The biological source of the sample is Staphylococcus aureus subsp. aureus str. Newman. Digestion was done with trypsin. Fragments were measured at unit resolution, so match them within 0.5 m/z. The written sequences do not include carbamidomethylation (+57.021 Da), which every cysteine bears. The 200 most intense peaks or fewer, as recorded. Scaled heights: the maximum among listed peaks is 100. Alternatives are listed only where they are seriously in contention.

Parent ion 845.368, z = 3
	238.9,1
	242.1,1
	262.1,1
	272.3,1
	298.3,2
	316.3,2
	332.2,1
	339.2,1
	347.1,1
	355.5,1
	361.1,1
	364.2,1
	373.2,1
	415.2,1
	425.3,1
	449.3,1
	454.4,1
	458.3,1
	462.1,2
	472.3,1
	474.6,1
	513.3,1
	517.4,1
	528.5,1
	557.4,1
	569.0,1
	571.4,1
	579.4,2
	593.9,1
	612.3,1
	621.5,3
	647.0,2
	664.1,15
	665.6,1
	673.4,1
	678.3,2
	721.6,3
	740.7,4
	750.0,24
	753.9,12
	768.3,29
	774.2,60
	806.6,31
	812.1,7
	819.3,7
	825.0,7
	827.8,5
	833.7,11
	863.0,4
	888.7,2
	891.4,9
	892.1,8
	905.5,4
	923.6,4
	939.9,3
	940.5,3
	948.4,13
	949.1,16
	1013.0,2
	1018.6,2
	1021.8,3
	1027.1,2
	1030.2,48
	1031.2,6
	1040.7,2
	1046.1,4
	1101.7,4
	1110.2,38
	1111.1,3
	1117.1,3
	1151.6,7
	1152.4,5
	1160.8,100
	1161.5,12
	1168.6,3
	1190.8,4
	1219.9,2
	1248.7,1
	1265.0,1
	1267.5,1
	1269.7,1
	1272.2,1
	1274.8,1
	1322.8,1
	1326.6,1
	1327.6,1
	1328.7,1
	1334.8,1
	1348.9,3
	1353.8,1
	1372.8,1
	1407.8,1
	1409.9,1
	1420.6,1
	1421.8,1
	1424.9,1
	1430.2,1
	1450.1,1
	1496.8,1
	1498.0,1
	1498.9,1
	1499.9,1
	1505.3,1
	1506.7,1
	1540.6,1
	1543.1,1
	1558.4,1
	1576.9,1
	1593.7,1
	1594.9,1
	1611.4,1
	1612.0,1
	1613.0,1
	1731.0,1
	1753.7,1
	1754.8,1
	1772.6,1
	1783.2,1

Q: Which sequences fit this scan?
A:
  TLTCYNGIIGDGCGECPACHLR[Label:13C(6)15N(4)] 99%

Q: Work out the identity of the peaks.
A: 664.1 y11^2; 721.6 y12^2; 750.0 y13^2; 863.0 y15^2; 891.4 y16^2; 948.4 y17^2; 1030.2 y18^2; 1110.2 y19^2; 1160.8 y20^2; 774.2 y20^3; 316.3 b3; 1151.6 y20-H2O^2; 768.3 y20-H2O^3; 621.5 b5-H2O; 1018.6 b9-H2O; 806.6 y14^2 or b15^2